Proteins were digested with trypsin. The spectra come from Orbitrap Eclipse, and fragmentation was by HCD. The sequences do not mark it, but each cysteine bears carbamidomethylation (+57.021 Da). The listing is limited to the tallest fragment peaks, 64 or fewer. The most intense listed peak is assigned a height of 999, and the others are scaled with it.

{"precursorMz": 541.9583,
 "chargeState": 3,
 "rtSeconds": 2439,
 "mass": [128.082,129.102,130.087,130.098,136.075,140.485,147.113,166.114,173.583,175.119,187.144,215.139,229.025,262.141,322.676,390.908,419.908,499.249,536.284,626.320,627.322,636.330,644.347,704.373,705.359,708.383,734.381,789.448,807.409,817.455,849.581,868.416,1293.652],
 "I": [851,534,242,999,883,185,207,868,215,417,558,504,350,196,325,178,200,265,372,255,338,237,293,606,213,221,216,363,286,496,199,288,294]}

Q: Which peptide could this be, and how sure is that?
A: RFTPTTIYPTDRR
Match probability: 0.99

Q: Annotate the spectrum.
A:
175.119 y1+
166.114 y2++
644.347 y5+
322.676 y5++
807.409 y6+
734.381 y12++
704.373 b6+
817.455 b7+
1293.652 b11+
627.322 y5-NH3+
536.284 precursor-NH3+++
187.144 int. TI-CO
215.139 int. TI
136.075 Imm-Y